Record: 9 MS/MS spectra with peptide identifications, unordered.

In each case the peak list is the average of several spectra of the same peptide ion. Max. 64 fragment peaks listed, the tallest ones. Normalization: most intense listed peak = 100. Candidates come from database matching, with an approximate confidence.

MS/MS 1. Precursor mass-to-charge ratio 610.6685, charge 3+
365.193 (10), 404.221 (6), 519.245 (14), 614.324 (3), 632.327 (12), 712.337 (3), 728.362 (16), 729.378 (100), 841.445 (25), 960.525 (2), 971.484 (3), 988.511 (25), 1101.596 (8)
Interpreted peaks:
y4: 404.221
y5: 519.245
y6: 632.327
y7: 729.378
y7++: 365.193
b5: 614.324
b6: 728.362
b7: 841.445
b8: 988.511
b9: 1101.596
b8-NH3: 971.484
a8: 960.525
Putative peptide: KEGLWNLFIPLDSAAR, probability 99%
PTMs: none
Calculated monoisotopic mass: 1828.9836 Da
Explained intensity: 99%

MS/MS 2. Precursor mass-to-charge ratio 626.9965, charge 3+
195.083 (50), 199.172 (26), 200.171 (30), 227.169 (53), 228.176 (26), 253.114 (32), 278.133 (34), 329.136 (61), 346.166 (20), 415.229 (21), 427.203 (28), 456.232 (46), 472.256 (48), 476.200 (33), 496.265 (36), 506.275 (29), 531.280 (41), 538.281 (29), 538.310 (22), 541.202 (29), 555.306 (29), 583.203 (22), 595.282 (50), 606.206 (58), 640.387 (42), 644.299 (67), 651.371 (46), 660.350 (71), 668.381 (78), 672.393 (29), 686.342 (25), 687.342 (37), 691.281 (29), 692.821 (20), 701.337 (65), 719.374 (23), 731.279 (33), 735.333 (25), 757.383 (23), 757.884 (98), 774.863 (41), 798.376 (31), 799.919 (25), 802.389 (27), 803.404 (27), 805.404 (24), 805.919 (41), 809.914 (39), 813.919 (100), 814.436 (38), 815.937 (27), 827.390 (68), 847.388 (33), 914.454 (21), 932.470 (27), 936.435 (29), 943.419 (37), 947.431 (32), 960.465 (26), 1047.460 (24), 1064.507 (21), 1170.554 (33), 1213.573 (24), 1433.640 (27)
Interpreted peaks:
y2: 253.114
y8: 936.435
y9: 1064.507
b2: 227.169
b5: 555.306
b6: 668.381
b13++: 757.383
b14++: 813.919
y9-NH3: 1047.460
b5-NH3: 538.281
b6-NH3: 651.371
b14-NH3++: 805.404
a2: 199.172
a6: 640.387
int VND: 329.136
b14-NH3++ 13C: 805.919
Putative peptide: IIVNDIFQNYGHVLFS, probability 90%
PTMs: none
Calculated monoisotopic mass: 1877.9676 Da
Explained intensity: 28%

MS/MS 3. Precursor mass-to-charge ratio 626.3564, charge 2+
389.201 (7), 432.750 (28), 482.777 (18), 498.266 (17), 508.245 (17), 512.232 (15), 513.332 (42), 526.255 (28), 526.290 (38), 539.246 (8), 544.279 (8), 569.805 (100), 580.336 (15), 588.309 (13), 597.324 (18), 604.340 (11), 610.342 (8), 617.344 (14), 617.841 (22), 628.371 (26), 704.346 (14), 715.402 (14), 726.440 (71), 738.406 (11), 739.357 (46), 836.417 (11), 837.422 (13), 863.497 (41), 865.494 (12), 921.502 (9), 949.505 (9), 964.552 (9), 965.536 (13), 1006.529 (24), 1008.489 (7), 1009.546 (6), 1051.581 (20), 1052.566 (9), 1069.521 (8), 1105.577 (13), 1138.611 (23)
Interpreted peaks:
y5: 513.332
y7: 726.440
y8: 863.497
y9: 964.552
y9++: 482.777
y10: 1051.581
y10++: 526.290
y11: 1138.611
y11++: 569.805
b4: 389.201
b5: 526.255
b7: 739.357
b8: 836.417
b9: 949.505
b10: 1006.529
b11: 1105.577
y6-NH3: 610.342
b5-H2O: 508.245
a5: 498.266
a9: 921.502
parent-H2O++: 617.344
parent-NH3++: 617.841
Putative peptide: ISSTHVNPLGVK, probability 99%
PTMs: none
Calculated monoisotopic mass: 1250.6983 Da
Explained intensity: 70%

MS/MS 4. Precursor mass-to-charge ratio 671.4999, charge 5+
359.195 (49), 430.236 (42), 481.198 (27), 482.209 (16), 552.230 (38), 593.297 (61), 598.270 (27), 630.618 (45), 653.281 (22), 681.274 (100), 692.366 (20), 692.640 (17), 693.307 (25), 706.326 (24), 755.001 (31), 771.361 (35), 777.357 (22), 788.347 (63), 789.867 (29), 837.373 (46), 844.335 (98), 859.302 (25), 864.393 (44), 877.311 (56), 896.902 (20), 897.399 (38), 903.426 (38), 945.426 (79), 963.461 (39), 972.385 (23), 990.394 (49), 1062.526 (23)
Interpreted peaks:
y3: 359.195
y4: 430.236
y5: 593.297
y6: 692.366
y15++: 896.902
y15+++: 598.270
y16++: 945.426
y16+++: 630.618
y17+++: 692.640
y20+++: 788.347
y21+++: 837.373
b4: 481.198
b5: 552.230
b6: 681.274
b7: 844.335
a6: 653.281
b4 13C: 482.209
y15++ 13C: 897.399
Putative peptide: LDHDAEYFTADWPHDNRPC(cam)SFSVYAPSR, probability 90%
PTMs: carbamidomethylation on C19
Calculated monoisotopic mass: 3352.4632 Da
Explained intensity: 64%

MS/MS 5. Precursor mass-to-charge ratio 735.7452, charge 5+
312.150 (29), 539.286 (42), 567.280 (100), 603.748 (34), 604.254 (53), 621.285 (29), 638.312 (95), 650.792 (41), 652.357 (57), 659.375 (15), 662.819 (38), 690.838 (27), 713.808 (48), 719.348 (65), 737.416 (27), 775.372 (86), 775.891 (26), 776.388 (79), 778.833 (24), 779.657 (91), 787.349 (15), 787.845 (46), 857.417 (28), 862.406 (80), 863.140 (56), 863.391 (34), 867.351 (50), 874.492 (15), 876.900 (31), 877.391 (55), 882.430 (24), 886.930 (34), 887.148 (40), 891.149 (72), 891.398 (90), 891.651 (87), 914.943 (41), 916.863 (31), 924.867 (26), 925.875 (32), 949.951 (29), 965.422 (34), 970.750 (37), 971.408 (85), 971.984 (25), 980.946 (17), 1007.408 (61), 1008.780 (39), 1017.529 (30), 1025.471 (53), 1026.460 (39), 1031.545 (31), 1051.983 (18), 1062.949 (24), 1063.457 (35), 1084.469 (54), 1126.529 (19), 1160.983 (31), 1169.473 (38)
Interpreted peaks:
y5: 567.280
y6: 638.312
y7: 775.372
y8: 862.406
y9: 1025.471
y10: 1126.529
y13++: 713.808
y14++: 787.349
y15++: 867.351
y16++: 924.867
y18++: 1062.949
y20+++: 779.657
y25+++: 970.750
y28+++: 1084.469
b6: 539.286
b7: 652.357
b15++: 775.891
y6-NH3: 621.285
y14-NH3++: 778.833
int PVD: 312.150
int PDIYD: 604.254
y7 13C: 776.388
y9 13C: 1026.460
y18++ 13C: 1063.457
Putative peptide: LGGPVDILHLDAHPDIYDC(cam)FEGNTYSHASSFAR, probability 98%
PTMs: carbamidomethylation on C19
Calculated monoisotopic mass: 3673.6896 Da
Explained intensity: 46%

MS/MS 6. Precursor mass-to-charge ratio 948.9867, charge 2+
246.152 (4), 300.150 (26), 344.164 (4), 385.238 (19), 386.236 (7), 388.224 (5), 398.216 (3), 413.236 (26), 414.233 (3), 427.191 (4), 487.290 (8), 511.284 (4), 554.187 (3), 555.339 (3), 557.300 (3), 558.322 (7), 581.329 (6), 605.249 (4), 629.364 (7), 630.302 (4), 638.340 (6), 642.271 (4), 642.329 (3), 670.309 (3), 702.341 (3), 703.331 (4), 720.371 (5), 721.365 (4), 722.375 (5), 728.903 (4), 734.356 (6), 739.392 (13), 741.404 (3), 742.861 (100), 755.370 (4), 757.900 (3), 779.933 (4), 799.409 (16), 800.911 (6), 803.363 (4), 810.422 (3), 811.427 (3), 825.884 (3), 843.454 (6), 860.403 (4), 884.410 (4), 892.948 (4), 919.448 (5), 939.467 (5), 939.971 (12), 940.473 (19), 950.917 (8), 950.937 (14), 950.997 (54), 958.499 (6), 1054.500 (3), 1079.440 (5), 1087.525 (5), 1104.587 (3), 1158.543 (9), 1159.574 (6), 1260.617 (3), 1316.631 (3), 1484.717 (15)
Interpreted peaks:
y2: 246.152
y4: 388.224
y5: 487.290
y6: 558.322
y7: 629.364
y9: 843.454
y10: 958.499
y11: 1087.525
y12: 1158.543
y13++: 630.302
y14: 1316.631
y16: 1484.717
y16++: 742.861
y17++: 799.409
b3: 300.150
b4: 413.236
b6: 581.329
b7: 638.340
b8: 739.392
b9: 810.422
b10: 939.467
b11: 1054.500
y16-NH3++: 734.356
b8-H2O: 721.365
a4: 385.238
parent-H2O++: 939.971
parent-NH3++: 940.473
a4 13C: 386.236
b4 13C: 414.233
Putative peptide: IGEIPAGTAEDVDAAVAAAR, probability 99%
PTMs: none
Calculated monoisotopic mass: 1895.9589 Da
Explained intensity: 64%

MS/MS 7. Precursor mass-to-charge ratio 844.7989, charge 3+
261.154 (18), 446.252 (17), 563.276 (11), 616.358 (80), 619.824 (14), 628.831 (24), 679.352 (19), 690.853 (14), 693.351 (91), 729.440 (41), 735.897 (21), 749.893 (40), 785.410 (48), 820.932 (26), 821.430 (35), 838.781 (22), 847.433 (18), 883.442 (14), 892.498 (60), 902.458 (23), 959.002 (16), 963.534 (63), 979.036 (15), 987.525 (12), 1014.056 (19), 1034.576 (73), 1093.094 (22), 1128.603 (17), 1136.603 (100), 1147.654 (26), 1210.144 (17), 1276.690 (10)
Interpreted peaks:
y4: 446.252
y6: 616.358
y7: 729.440
y8: 892.498
y9: 963.534
y10: 1034.576
y11: 1147.654
y12: 1276.690
y19++: 1014.056
y21++: 1093.094
y22++: 1136.603
y23++: 1210.144
b2: 261.154
b8: 847.433
b11: 1128.603
b12++: 628.831
b13++: 693.351
b14++: 749.893
b15++: 785.410
b16++: 820.932
b17++: 902.458
b18++: 959.002
b19++: 987.525
b12-H2O++: 619.824
parent-H2O+++: 838.781
b16++ 13C: 821.430
Putative peptide: IFSGTANRPLAQEIAAYLGIELGK, probability 99%
PTMs: none
Calculated monoisotopic mass: 2531.3748 Da
Explained intensity: 91%

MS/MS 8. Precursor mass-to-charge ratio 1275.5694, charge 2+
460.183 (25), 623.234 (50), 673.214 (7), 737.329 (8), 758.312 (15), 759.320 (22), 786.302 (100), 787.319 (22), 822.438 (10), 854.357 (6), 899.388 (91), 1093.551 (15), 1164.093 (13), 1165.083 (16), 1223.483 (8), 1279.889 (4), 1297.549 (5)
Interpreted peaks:
y7: 822.438
y10: 1093.551
b4: 460.183
b5: 623.234
b6: 786.302
b7: 899.388
b10: 1297.549
a6: 758.312
b6 13C: 787.319
Putative peptide: IC(cam)DAYYLPDWC(cam)SPSDYVNIAK, probability 90%
PTMs: carbamidomethylation on C2 and carbamidomethylation on C11
Calculated monoisotopic mass: 2549.1243 Da
Explained intensity: 80%

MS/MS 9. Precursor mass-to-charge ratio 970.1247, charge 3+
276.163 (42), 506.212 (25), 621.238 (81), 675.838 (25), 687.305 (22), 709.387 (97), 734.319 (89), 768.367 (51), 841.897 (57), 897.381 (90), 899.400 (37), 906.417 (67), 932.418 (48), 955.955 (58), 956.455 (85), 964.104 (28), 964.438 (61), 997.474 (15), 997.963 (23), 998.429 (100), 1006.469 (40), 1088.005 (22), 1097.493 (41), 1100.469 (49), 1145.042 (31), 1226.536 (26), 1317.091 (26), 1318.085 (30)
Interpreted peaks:
y2: 276.163
y4: 506.212
y5: 621.238
y6: 734.319
y7: 897.381
y8: 998.429
y9: 1097.493
y10: 1226.536
y11++: 687.305
y20++: 1100.469
y25+++: 932.418
b6: 709.387
b15++: 768.367
b16++: 841.897
b17++: 906.417
b18++: 955.955
b19++: 1006.469
b20++: 1088.005
b24++: 1317.091
b19-H2O++: 997.474
b19-NH3++: 997.963
parent-H2O+++: 964.104
parent-NH3+++: 964.438
b18++ 13C: 956.455
Putative peptide: IPDNLRPPSNTGSGEFEVTYLDDDTR, probability 90%
PTMs: none
Calculated monoisotopic mass: 2907.3523 Da
Explained intensity: 91%

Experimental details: Origin (species): Zea mays. Frag. method: CID.